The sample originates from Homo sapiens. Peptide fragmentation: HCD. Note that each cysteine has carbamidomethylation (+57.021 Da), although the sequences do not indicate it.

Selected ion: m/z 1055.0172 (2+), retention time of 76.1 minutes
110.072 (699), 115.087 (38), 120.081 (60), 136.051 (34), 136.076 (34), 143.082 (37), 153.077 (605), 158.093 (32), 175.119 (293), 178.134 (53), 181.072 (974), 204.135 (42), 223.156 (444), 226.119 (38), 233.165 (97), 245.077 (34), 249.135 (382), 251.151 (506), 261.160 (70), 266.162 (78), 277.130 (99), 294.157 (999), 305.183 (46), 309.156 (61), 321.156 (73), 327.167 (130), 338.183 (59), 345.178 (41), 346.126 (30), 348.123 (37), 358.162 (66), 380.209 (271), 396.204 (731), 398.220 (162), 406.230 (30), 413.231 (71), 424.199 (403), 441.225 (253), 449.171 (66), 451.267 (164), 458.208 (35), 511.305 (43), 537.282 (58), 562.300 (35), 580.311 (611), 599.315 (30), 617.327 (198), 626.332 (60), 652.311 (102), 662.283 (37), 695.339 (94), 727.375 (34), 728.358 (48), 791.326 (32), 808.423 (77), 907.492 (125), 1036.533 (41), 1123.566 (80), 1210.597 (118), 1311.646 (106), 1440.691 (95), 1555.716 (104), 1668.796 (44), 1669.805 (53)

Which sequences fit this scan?
(+43.01)-HLFIDETSSEVLDELYR 0.99

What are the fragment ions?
{"110.072": "immonium H", "120.081": "immonium F", "136.076": "immonium Y", "153.077": "a1", "158.093": "y1-NH3", "175.119": "y1", "181.072": "b1", "233.165": "internal-LF-CO", "245.077": "internal-DE", "261.160": "internal-LF", "266.162": "a2", "294.157": "b2", "321.156": "y2-NH3", "338.183": "y2", "346.126": "internal-DET", "358.162": "internal-IDE", "413.231": "a3", "441.225": "b3", "451.267": "y3", "562.300": "y4-H2O", "580.311": "y4", "695.339": "y5", "808.423": "y6", "907.492": "y7", "1036.533": "y8", "1123.566": "y9", "1210.597": "y10", "1311.646": "y11", "1440.691": "y12", "1555.716": "y13", "1668.796": "y14", "1669.805": "y14 M+1"}

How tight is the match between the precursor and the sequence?
Expected m/z 1055.0104; deviation +6.5 ppm.

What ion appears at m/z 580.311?
The signal at m/z 580.311 is annotated y4: the last 4 residues (ELYR), charge 1+.

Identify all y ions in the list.
y1, y2, y3, y4, y5, y6, y7, y8, y9, y10, y11, y12, y13 and y14.